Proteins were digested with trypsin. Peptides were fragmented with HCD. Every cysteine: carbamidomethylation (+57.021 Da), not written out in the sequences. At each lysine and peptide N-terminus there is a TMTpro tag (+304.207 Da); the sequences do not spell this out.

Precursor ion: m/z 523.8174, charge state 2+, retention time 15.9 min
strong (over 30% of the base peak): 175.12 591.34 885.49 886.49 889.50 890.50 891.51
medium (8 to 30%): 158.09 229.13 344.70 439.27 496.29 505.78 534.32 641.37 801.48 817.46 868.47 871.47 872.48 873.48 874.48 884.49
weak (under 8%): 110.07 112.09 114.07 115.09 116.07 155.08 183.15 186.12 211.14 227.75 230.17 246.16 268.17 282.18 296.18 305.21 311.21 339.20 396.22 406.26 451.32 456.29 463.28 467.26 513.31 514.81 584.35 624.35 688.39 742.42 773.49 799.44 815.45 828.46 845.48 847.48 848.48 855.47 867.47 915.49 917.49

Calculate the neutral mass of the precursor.
The neutral mass is 1045.620 Da, from (m/z − 1.00728) × 2.

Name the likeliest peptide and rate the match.
TGAGPLAR
Estimated confidence: 99%

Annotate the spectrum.
175.12 [y1], 246.16 [y2], 456.29 [y4], 513.31 [y5], 584.35 [y6], 641.37 [y7], 406.26 [b1], 463.28 [b2], 534.32 [b3], 591.34 [b4], 688.39 [b5], 801.48 [b6], 158.09 [y1-NH3], 229.13 [y2-NH3], 439.27 [y4-NH3], 496.29 [y5-NH3], 624.35 [y7-NH3], 773.49 [a6], 514.81 [prec-H2O(2+)], 268.17 [int(GPL)], 282.18 [int(PLA)], 339.20 [int(AGPL)], 112.09 [imm R-NH3], 305.21 [intact tag]

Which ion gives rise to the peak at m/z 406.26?
The ion observed at m/z 406.26 is b1. It represents the first residue (T), charge 1+.